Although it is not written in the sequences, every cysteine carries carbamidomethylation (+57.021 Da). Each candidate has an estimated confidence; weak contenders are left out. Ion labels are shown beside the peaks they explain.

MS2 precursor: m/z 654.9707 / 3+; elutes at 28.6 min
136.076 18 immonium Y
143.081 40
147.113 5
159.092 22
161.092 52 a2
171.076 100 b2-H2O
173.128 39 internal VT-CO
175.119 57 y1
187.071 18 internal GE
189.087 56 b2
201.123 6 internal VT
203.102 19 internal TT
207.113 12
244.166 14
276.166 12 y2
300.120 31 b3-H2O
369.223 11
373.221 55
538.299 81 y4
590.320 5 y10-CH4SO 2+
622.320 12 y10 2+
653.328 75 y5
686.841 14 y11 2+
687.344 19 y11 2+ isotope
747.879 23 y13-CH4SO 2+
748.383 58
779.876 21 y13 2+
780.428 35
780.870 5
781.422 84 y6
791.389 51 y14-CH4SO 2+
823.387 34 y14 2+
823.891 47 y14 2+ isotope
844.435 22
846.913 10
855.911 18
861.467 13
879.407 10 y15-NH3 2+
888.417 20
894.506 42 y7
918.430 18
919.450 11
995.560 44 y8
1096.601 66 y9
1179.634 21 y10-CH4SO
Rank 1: STESGEEM(+15.99)TTLKDYVTR
Assignment confidence: high, 99%
Formula: C80H131N21O34S | Mass error: +0.7 ppm | Bond coverage: 13 of 16 | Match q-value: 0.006 | Source protein: Heat shock protein 83-1 (LMXM_32_0312, E9B3L2) | Position in protein: 439-455 | Taxon: Leishmania mexicana | Observed mass: 1961.890 Da | Cleavage: one end was not made by the enzyme

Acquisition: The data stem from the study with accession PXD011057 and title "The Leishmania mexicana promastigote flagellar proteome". Sample origin: Leishmania mexicana MHOM/GT/2001/U1103. Recorded for this sample: run type: fraction series; time: promastigote stage; material: deflagellated cell bodies; extract: detergent-soluble (1% octylglucoside supernatant); fraction: gel slice 3. Enzyme used for proteolysis: trypsin. Instrument | Q Exactive.